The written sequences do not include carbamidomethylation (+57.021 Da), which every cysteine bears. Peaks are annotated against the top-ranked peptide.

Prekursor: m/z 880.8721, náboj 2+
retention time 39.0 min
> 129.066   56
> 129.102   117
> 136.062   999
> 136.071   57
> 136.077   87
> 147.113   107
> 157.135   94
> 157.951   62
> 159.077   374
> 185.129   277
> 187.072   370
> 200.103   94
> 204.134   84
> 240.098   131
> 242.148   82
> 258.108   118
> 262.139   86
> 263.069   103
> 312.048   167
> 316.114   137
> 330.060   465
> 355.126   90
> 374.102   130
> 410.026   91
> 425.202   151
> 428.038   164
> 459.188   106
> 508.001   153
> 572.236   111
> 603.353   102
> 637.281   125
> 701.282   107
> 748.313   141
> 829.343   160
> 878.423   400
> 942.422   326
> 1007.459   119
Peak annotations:
129.102: y1-H2O
136.077: imm(Y)
147.113: y1
159.077: a2
187.072: b2
262.139: y2
316.114: b3
425.202: y3
572.236: y4
637.281: y5-CH4SO
701.282: y5
829.343: y6
878.423: y7-CH4SO
942.422: y7
Assignment: DAEQDM(ox)IIQEM(ox)YDK [0.99]
Chemical formula: C72H113N17O30S2; Precursor error: +0.9 ppm; Intensity explained: 41%; Backbone bonds with an ion: 9 of 13; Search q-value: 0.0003; Protein match: LPS-assembly lipoprotein LptE (lptE, A0AB74QSG3); Taxon: Klebsiella pneumoniae; Neutral mass: 1759.730 Da; Order not shown by the fragments: D1-A2, Q4-I7

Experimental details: Organism of origin: Klebsiella pneumoniae. Sample conditions: extract: phosphopeptide enrichment. Proteolysis: trypsin. Acquired on TripleTOF 5600.